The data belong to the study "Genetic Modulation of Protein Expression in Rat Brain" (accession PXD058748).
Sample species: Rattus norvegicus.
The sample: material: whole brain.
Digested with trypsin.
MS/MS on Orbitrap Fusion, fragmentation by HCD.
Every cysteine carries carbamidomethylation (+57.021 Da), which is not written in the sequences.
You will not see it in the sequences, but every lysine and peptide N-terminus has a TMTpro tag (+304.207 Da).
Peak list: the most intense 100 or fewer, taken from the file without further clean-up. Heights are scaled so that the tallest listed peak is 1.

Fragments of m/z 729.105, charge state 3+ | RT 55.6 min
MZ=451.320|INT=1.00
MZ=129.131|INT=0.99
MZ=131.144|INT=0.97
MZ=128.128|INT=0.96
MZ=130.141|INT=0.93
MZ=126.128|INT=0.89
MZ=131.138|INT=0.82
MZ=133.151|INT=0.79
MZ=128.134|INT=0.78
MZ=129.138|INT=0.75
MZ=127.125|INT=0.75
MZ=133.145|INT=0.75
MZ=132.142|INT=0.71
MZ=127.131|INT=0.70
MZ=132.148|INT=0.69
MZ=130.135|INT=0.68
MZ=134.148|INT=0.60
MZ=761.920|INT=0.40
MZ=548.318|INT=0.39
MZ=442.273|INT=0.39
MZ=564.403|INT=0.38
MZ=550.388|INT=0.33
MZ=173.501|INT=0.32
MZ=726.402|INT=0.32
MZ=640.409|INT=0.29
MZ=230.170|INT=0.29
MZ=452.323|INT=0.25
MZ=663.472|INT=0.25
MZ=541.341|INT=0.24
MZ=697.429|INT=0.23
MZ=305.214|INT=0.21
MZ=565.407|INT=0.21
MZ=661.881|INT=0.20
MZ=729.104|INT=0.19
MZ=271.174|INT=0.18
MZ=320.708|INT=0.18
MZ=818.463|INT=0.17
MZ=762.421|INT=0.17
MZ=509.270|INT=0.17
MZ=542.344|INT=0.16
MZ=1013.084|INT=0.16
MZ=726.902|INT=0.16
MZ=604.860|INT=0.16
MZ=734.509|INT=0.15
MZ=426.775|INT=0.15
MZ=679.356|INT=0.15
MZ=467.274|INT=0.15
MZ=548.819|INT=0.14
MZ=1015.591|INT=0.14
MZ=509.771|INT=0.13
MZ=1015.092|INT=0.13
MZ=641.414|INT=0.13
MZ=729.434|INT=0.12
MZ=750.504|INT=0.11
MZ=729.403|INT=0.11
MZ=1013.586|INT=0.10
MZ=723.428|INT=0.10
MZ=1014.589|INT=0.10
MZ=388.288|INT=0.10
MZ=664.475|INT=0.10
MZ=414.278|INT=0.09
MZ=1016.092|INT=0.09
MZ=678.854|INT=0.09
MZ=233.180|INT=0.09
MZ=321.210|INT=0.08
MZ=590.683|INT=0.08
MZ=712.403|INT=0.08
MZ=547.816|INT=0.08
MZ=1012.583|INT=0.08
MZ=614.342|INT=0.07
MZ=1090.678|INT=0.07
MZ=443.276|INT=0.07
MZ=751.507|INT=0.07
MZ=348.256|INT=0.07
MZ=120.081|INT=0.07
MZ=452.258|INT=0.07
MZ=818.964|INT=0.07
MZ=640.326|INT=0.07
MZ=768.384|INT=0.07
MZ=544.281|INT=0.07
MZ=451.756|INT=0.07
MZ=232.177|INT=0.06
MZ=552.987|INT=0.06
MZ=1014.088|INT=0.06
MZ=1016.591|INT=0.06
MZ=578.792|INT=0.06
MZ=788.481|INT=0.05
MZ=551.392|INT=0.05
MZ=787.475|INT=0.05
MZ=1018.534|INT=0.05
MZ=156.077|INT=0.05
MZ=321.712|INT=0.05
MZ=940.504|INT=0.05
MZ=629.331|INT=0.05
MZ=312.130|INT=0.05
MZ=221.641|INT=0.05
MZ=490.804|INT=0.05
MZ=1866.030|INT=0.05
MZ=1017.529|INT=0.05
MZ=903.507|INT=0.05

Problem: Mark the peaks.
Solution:
mz,ion
451.320,y1
550.388,y2
663.472,y3
734.509,y4
1090.678,y7
426.775,b2^2
490.804,b3^2
548.318,b4^2
604.860,b5^2
661.881,b6^2
726.402,b7^2
761.920,b8^2
818.463,b9^2
723.428,prec-17^3
729.104,prec^3
305.214,whole tag
126.128,reporter
127.125,reporter
127.131,reporter
128.128,reporter
128.134,reporter
129.131,reporter
129.138,reporter
130.135,reporter
130.141,reporter
131.138,reporter
131.144,reporter
132.142,reporter
132.148,reporter
133.145,reporter
133.151,reporter
134.148,reporter
452.323,y1+i
548.819,b4^2+i
551.392,y2+i
664.475,y3+i
726.902,b7^2+i
729.434,prec^3+i
762.421,b8^2+i
818.964,b9^2+i

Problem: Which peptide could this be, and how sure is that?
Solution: KDQDLNEALVK (confidence 99%)